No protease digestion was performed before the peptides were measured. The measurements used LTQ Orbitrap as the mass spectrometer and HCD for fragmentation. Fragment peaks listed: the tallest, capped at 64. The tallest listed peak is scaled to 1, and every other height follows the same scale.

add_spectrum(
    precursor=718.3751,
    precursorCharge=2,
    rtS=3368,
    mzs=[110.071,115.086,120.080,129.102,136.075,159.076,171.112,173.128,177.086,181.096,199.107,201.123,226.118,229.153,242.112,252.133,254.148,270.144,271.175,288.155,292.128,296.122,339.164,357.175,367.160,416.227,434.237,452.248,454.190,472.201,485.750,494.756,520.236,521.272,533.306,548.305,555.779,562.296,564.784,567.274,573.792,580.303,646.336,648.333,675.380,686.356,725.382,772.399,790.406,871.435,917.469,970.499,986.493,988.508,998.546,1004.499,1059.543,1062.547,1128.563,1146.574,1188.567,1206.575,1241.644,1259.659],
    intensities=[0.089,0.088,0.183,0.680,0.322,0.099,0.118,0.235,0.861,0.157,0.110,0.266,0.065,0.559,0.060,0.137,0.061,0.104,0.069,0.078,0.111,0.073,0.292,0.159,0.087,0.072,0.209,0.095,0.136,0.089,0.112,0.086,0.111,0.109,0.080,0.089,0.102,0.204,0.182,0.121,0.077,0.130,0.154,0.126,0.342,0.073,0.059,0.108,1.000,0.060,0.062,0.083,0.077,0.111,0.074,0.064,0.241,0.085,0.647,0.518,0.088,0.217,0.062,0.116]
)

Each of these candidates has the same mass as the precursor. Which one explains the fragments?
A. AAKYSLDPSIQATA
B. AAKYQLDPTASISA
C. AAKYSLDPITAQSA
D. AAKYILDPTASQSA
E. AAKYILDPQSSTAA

The answer is B. b and y ions matched: 3 for A, 13 for B, 5 for C, 4 for D and 2 for E.

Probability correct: 0.99
Annotated peaks: 115.086 = a2, 136.075 = immonium Y, 159.076 = y2-18, 171.112 = internal PT-28, 173.128 = internal SI-28, 177.086 = y2, 181.096 = internal PT-18, 199.107 = internal PT, 201.123 = internal SI, 252.133 = internal PTA-18, 254.148 = b3-17, 270.144 = internal PTA, 271.175 = b3, 288.155 = internal SIS, 292.128 = internal YQ, 357.175 = internal QLD, 416.227 = b4-18, 434.237 = b4, 485.750 = b9-18^2, 494.756 = b9^2, 520.236 = internal YQLD, 521.272 = b10-18^2, 533.306 = internal KYQL, 562.296 = b5, 564.784 = b11-18^2, 573.792 = b11^2, 646.336 = y7, 675.380 = b6, 772.399 = b7-18, 790.406 = b7, 970.499 = b9-18, 988.508 = b9, 1059.543 = b10, 1128.563 = b11-18, 1146.574 = b11, 1241.644 = b12-18, 1259.659 = b12